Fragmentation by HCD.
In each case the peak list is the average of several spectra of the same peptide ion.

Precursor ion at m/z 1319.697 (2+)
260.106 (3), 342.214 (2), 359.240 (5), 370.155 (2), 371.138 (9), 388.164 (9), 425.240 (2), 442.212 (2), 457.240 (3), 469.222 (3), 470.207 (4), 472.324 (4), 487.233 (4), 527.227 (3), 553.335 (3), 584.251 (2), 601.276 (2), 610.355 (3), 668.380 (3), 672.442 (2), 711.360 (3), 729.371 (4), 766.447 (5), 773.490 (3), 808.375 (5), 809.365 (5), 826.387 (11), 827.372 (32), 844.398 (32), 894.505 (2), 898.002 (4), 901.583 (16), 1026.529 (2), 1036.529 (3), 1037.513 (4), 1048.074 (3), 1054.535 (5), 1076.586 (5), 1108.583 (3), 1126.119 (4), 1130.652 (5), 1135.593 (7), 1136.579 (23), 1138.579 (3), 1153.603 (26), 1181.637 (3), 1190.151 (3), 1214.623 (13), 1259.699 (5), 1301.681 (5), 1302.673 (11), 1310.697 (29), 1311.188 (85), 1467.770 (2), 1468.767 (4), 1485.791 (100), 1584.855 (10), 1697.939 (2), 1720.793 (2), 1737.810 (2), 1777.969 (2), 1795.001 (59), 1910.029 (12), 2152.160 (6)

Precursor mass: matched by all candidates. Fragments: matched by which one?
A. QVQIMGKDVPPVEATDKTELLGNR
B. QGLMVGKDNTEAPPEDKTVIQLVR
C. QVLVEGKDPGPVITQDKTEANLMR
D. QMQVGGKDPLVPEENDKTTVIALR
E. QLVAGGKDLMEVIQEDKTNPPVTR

Result: D, QMQVGGKDPLVPEENDKTTVIALR. Matched b and y ion counts: 1 for A, 0 for B, 1 for C, 27 for D and 0 for E.

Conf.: secure, 99%
Peak identities: 359.240 = y3, 472.324 = y4, 672.442 = y6, 773.490 = y7, 901.583 = y8, 1130.652 = y10, 1259.699 = y11, 1485.791 = y13, 1584.855 = y14, 1697.939 = y15, 1795.001 = y16, 898.002 = y16^2+, 1910.029 = y17, 1048.074 = y19^2+, 2152.160 = y20, 1076.586 = y20^2+, 1126.119 = y21^2+, 1190.151 = y22^2+, 260.106 = b2, 388.164 = b3, 487.233 = b4, 601.276 = b6, 729.371 = b7, 844.398 = b8, 1054.535 = b10, 1153.603 = b11, 1737.810 = b16, 342.214 = y3-NH3, 1467.770 = y13-H2O, 1468.767 = y13-NH3, 1777.969 = y16-NH3, 1181.637 = y22-NH3^2+, 370.155 = b3-H2O, 371.138 = b3-NH3, 469.222 = b4-H2O, 470.207 = b4-NH3, 527.227 = b5-NH3, 584.251 = b6-NH3, 711.360 = b7-H2O, 826.387 = b8-H2O, 827.372 = b8-NH3, 1036.529 = b10-H2O, 1037.513 = b10-NH3, 1135.593 = b11-H2O, 1136.579 = b11-NH3, 1720.793 = b16-NH3, 1026.529 = a10, 1310.697 = p-H2O^2+, 1311.188 = p-NH3^2+, 425.240 = internal-DPLV